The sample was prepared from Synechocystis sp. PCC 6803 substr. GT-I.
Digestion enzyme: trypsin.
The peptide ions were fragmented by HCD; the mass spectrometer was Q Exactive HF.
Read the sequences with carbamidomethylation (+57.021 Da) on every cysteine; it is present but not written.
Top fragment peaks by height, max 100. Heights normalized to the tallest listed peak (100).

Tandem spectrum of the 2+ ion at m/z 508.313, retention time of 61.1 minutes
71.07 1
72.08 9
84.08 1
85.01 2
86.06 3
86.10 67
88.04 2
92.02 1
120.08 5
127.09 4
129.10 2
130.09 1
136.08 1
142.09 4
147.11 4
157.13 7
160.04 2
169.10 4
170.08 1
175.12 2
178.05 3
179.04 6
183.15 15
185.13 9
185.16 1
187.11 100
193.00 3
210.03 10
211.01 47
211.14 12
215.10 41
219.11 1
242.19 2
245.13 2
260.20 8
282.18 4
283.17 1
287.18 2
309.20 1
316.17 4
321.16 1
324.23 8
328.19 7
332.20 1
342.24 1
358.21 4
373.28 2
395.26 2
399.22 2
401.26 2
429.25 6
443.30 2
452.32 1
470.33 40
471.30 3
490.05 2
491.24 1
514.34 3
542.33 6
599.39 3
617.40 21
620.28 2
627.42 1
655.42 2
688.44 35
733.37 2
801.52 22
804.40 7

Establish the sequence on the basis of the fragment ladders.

At charge 2+, a precursor m/z of 508.313 gives a neutral mass of 1014.611 Da.

y-ion ladder, read starting at the C-terminus, from H2O plus a proton (19.018):
y1 147.11: +128.09 = K
y2 260.20: +113.09 = L/I
y3 373.28: +113.08 = L/I
y4 470.33: +97.05 = P
y5 617.40: +147.07 = F
y6 688.44: +71.04 = A
y7 801.52: +113.08 = L/I
From the final y ion to the whole peptide (MH+): 214.10 = a mass that would fit D + V

b series from the N-terminal end, starting value H+ (1.007):
b2 215.10: +214.09 = a mass that would fit D + V
b3 328.19: +113.09 = L/I
b4 399.22: +71.03 = A

What the steps support is (214.09 Da)LAFPLLK; they leave the rest open. Leu and Ile weigh the same, so both are written L.

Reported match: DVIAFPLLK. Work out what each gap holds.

- DV: calculated 214.095, observed 214.09
The peptide's calculated mass is 1014.611 Da.

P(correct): 99%
Fragment matches:
147.11 y_1
260.20 y_2
373.28 y_3
470.33 y_4
617.40 y_5
309.20 y_5++
688.44 y_6
801.52 y_7
215.10 b_2
328.19 b_3
399.22 b_4
129.10 y_1-H2O
130.09 y_1-NH3
242.19 y_2-H2O
452.32 y_4-H2O
88.04 a_1
187.11 a_2
157.13 int(IA-CO)
183.15 int(PL-CO)
185.13 int(IA)
211.14 int(PL)
219.11 int(AF)
245.13 int(FP)
316.17 int(AFP)
324.23 int(PLL)
332.20 int(IAF)
358.21 int(FPL)
429.25 int(IAFP)
471.30 int(FPLL)
72.08 imm. V
84.08 imm. K-NH3
86.10 imm. L/I
120.08 imm. F